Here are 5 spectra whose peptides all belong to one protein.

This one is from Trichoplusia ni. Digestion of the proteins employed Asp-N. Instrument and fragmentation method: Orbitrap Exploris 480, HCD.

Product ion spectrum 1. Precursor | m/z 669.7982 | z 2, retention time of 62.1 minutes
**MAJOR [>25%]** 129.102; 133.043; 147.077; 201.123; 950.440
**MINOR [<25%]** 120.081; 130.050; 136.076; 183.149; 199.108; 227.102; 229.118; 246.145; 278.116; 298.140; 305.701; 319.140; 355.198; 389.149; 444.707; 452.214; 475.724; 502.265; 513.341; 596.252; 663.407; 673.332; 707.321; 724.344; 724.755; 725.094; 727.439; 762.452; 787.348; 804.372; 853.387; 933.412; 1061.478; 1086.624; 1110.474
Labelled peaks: 133.043 Imm-C(cam); 950.440 y8; 201.123 a2; 147.077 y1; 229.118 b2; 130.050 y1-NH3; 355.198 int(PEK); 933.412 y8-NH3; 389.149 b3; 673.332 int(PEKFGN); 278.116 y2; 724.344 y6; 502.265 int(PEKF); 120.081 Imm-F; 227.102 int(PE); 853.387 y7; 596.252 y5; 199.108 int(PE-CO); 475.724 y8 2+; 1061.478 b9; 707.321 y6-NH3; 1110.474 y9; 319.140 int(FGN)
Call: DLC(cam)PEKFGNMQ - 0.99

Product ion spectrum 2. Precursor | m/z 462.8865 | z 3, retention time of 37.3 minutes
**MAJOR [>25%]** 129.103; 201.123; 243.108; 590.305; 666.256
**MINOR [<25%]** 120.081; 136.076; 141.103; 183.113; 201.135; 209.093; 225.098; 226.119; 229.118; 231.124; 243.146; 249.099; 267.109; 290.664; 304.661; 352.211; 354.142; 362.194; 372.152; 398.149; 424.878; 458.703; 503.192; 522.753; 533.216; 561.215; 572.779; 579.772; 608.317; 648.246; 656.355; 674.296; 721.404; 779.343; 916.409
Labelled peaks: 201.123 a2; 590.305 b5-H2O; 666.256 y5; 243.108 y2; 136.076 Imm-Y; 458.703 y7 2+; 916.409 y7; 503.192 y4; 225.098 y2-H2O; 779.343 y6; 229.118 b2; 267.109 int(EH); 579.772 y9 2+; 372.152 y3; 572.779 b9 2+; 398.149 int(MEH); 608.317 b5; 243.146 int(NK); 354.142 y3-H2O; 648.246 y5-H2O; 561.215 int(YMEH); 304.661 b5 2+; 721.404 b6; 249.099 int(EH-H2O); 522.753 y8 2+
Call: DLNKHIYMEHS - 0.99

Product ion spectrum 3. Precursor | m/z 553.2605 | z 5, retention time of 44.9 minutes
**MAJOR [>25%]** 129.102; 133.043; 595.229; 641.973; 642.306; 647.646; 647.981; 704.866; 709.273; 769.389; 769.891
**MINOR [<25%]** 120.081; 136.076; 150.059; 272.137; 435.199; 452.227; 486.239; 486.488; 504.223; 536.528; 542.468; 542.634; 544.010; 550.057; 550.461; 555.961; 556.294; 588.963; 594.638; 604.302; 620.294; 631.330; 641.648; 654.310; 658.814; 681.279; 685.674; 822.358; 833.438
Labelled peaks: 647.981 y15 3+ 13C; 709.273 b5; 647.646 y15 3+; 769.891 y12 2+ 13C; 704.866 y11 2+; 595.229 b4; 769.389 y12 2+; 133.043 Imm-C(cam); 631.330 y10 2+; 822.358 b6; 556.294 y13 3+ 13C; 833.438 y13 2+; 272.137 b2; 136.076 Imm-Y; 120.081 Imm-F; 150.059 y1; 681.279 a5; 435.199 b3; 555.961 y13 3+
Call: DRYC(cam)NIC(cam)DKEFTKRAAYQRHM - 0.99

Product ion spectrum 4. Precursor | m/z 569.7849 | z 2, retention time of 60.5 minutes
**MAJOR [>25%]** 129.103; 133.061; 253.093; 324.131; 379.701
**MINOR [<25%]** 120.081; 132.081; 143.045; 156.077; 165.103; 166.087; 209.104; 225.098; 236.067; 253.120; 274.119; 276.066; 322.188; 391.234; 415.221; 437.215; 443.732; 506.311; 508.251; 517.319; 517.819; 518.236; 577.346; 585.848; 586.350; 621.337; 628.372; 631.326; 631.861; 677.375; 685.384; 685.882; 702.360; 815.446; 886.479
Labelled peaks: 253.093 b2; 324.131 b3; 379.701 b7 2+; 120.081 Imm-F; 508.251 b5; 518.236 y5; 621.337 b6; 225.098 a2; 886.479 y9; 209.104 int(HA); 322.188 int(HAL); 815.446 y8; 437.215 b4; 166.087 y1; 253.120 y2; 631.326 y6; 443.732 b9 2+; 415.221 b8 2+; 702.360 y7
Call: DHALAIHAGSF - 0.99

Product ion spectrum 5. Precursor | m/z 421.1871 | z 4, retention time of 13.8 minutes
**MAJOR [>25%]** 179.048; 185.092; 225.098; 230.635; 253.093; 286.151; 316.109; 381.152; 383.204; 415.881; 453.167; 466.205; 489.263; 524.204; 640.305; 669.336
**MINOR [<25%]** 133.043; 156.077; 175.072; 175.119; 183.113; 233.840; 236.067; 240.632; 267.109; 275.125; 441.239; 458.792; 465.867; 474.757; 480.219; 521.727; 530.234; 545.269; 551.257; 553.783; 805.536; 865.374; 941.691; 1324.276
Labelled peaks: 316.109 y2; 253.093 b2; 381.152 b3; 466.205 b8 2+; 453.167 y3; 524.204 y4; 179.048 y1; 225.098 a2; 530.234 b9 2+; 267.109 int(EH); 480.219 b4; 133.043 Imm-C(cam); 275.125 int(HH); 551.257 b5; 865.374 y7
Call: DHQVAEHNQVAHHC(cam) - 0.99

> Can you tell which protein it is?
Zinc finger protein Xfin-like (LOC113504581, A0A7E5WRG6).